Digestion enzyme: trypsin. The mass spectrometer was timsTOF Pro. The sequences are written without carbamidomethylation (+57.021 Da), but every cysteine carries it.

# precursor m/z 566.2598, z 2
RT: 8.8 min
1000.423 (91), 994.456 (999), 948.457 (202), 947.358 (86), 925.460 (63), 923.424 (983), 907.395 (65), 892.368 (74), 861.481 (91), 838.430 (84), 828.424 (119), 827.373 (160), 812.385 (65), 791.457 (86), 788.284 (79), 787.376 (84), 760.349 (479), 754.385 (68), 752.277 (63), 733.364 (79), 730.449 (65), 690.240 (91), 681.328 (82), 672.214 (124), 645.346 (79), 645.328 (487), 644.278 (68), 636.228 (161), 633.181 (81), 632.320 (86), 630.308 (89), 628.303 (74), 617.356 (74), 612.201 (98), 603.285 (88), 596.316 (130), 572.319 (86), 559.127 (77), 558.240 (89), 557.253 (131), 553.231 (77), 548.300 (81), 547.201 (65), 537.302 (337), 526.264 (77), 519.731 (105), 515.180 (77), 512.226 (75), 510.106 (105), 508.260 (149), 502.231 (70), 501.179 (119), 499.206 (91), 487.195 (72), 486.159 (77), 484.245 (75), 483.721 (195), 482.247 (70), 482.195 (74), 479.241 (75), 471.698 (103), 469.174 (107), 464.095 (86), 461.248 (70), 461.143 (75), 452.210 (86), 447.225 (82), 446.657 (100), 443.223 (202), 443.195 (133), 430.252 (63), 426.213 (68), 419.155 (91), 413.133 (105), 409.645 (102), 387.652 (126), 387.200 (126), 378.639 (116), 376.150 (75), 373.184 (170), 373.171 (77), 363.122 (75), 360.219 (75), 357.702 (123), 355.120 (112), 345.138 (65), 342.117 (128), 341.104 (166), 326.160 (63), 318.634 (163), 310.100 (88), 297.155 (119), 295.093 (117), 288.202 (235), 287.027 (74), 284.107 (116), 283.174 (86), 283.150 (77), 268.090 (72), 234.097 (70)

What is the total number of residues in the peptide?
10 amino acid residues.

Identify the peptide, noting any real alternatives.
HAYDNAGDLR
Estimated probability: 99%
Not ruled out: none found

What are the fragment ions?
m/z 994.456: y9
m/z 923.424: y8
m/z 645.328: y6
m/z 760.349: y7
m/z 288.202: y2
m/z 443.223: y4-NH3
m/z 557.253: p-H2O++
m/z 469.174: b4-H2O
m/z 628.303: y6-NH3
m/z 487.195: b4

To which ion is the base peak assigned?
The m/z 994.456 peak is y9, meaning the last 9 residues (AYDNAGDLR), charge 1+.

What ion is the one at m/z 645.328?
That's y6 at m/z 645.328, in other words the last 6 residues (NAGDLR), charge 1+.

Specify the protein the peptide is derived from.
C1GALT1-specific chaperone 1 (GSONMT00035420001, A0A060XA83, Oncorhynchus mykiss), residues 128 to 137; it is shared, with other genes numbering 3.

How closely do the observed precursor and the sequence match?
The expected m/z is 566.2625, making the error -4.8 ppm.